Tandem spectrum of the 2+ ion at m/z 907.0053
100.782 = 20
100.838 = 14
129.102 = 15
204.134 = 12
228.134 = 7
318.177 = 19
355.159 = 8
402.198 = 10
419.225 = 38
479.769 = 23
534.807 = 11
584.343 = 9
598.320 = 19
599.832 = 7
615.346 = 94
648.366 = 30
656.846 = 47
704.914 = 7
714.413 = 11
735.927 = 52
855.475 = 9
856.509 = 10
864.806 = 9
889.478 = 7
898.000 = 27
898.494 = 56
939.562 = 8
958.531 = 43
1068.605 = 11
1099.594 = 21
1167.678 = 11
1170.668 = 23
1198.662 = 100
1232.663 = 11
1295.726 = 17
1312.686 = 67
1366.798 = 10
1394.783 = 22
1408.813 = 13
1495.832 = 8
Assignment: NLDKRVELMVPVTNGK 99%
Modified residues: none
Error: +1.8 ppm
Intensity explained: 71%
Bonds covered: 9 of 15
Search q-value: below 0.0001
Protein: Polyphosphate kinase (ppk, B2UQN5)
Position in protein: 609-624
Organism: Akkermansia muciniphila
Residues whose order the peaks leave open: N1-L2, K4-E7, L8-M9, G15-K16
Annotated peaks:
mz,ion
129.102,y(1)-H2O
204.134,y(2)
228.134,b(2)
318.177,y(3)
402.198,y(4)-NH3
419.225,y(4)
479.769,y(9)++
598.320,y(6)-NH3
599.832,b(10)++
615.346,y(6)
648.366,b(11)++
714.413,y(7)
735.927,y(13)++
855.475,b(7)
898.000,precursor-H2O++
898.494,precursor-NH3++
958.531,y(9)
1099.594,b(9)
1170.668,a(10)
1198.662,b(10)
1295.726,b(11)
1394.783,b(12)
1495.832,b(13)

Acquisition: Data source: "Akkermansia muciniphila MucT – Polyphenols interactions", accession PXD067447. Source organism: Akkermansia muciniphila ATCC BAA-835. Sample conditions: strain: MucT (ATCC BAA-835); material: cells; medium: basal medium; treatment: vehicle control; time: 21 h. The digestion used trypsin. Acquired on Orbitrap Exploris 480 with HCD.